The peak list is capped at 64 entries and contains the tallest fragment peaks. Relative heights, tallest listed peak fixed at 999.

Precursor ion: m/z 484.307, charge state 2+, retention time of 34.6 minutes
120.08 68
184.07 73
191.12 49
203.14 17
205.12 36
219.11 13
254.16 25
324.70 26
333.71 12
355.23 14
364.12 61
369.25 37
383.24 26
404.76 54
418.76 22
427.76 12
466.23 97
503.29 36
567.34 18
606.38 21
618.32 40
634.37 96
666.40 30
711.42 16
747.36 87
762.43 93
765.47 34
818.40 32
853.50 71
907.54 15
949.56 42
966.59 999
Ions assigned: y2 203.14 | b2 254.16 | b5 567.34 | b6 666.40 | b6++ 333.71 | b7 765.47 | b7++ 383.24 | b8++ 418.76 | b6-H2O++ 324.70
Assignment: RPQGKVVAL (very likely)
Mods: none; Calculated mass: 966.5974 Da; Explained intensity: 9%; Cleavages seen: 5 of 8; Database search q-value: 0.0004; Observed mass: 966.599 Da
Probable second peptide in the scan: FAEDGARTV, charge 2, m/z 483.24; its peaks: b2 219.11 | y5 503.29 | y6 618.32 | y7 747.36 | y8 818.40

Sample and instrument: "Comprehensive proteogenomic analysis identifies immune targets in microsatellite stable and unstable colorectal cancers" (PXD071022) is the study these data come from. The sample originates from Homo sapiens. Sample details: material: primary tumor tissue (colon); clinical group: mucinous adenocarcinoma; extract: HLA class I peptides (W6/32 immunoprecipitation). Data were acquired on peptides that had not been treated with a protease. Instrument for these spectra: Orbitrap Ascend.